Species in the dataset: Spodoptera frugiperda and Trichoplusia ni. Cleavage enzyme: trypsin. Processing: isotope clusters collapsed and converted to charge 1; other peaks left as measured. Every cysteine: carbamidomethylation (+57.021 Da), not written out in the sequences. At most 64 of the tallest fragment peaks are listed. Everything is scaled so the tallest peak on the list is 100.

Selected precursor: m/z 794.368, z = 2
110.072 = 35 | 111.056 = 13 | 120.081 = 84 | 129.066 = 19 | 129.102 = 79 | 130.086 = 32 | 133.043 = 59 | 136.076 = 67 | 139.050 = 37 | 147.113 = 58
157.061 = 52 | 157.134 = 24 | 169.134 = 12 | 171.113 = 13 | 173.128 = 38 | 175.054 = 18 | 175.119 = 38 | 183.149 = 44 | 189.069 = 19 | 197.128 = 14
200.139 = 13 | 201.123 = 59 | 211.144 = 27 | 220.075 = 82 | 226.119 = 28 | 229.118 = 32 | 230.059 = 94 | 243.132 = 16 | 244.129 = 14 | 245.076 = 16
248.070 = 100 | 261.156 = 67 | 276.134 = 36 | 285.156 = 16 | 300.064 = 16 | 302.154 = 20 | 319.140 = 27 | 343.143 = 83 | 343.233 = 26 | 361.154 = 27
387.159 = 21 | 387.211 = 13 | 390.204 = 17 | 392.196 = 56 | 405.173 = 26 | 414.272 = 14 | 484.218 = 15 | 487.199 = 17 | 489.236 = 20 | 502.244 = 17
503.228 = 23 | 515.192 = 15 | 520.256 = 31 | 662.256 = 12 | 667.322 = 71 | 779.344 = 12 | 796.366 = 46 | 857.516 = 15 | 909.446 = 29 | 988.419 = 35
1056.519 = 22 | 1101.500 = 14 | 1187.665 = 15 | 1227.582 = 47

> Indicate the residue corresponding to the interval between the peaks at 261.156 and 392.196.
The step is 131.040; methionine (M) has residue mass 131.040 and matches it.

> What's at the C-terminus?
Lysine [K].

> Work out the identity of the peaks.
- 147.113: y1
- 261.156: y2
- 392.196: y3
- 520.256: y4
- 667.322: y5
- 796.366: y6
- 909.446: y7
- 1056.519: y8
- 1227.582: y10
- 248.070: b2
- 361.154: b3
- 129.102: y1-H2O
- 130.086: y1-NH3
- 244.129: y2-NH3
- 502.244: y4-H2O
- 503.228: y4-NH3
- 779.344: y6-NH3
- 230.059: b2-H2O
- 343.143: b3-H2O
- 515.192: b5-NH3
- 662.256: b6-NH3
- 133.043: a1
- 220.075: a2
- 171.113: int IG
- 173.128: int SI-CO
- 201.123: int SI
- 243.132: int LE
- 276.134: int FQ
- 285.156: int IGN
- 319.140: int GNF
- 390.204: int FLE
- 120.081: imm(F)

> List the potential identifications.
{"CSIGNFLEFQMNK": 0.99}

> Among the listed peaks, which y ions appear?
y1, y2, y3, y4, y5, y6, y7, y8 and y10.